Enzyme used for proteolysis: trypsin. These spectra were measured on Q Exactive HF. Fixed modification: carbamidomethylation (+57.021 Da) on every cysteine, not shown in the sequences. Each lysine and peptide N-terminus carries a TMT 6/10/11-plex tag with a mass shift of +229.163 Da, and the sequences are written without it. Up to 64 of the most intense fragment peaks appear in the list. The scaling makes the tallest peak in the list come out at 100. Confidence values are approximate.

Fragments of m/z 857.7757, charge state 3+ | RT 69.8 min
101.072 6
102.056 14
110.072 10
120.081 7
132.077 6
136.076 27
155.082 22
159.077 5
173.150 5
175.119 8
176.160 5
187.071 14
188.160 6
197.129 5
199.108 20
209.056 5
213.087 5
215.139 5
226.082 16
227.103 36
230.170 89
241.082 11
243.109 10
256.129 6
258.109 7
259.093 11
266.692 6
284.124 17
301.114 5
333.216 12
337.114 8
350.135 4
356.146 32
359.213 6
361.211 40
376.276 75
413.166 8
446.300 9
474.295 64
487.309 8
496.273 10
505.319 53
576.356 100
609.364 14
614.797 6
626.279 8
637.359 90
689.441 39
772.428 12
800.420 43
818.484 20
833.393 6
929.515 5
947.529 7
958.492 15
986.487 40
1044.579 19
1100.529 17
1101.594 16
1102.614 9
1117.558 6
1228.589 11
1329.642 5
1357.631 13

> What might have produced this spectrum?
* MLYYGENQELGPEEIAEK - very high

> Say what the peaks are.
101.07 (Q immonium); 102.06 (E immonium); 136.08 (Y immonium); 155.08 (internal-GP); 159.08 (internal-GE-CO); 187.07 (internal-GE); 199.11 (internal-PE-CO); 227.10 (internal-PE); 230.17 (whole tag); 241.08 (internal-EE-H2O); 243.11 (internal-NQ); 258.11 (internal-QE); 259.09 (internal-EE); 284.12 (internal-GPE); 301.11 (internal-GEN); 333.22 (a1); 350.14 (internal-YGE); 356.15 (internal-PEE); 361.21 (b1); 376.28 (y1); 413.17 (internal-GPEE); 446.30 (a2); 474.30 (b2); 487.31 (y2-H2O); 505.32 (y2); 576.36 (y3); 609.36 (a3); 637.36 (b3); 689.44 (y4); 772.43 (a4); 800.42 (b4); 818.48 (y5); 929.52 (y6-H2O); 947.53 (y6); 958.49 (a6); 986.49 (b6); 1044.58 (y7); 1100.53 (b7); 1101.59 (y8); 1228.59 (b8); 1329.64 (a9); 1357.63 (b9)

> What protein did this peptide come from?
Laminin subunit alpha-4 (Lama4, P97927), residues 395 to 412.

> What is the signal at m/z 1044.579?
The peak at m/z 1044.579 is y7: the last 7 residues (PEEIAEK), charge 1+.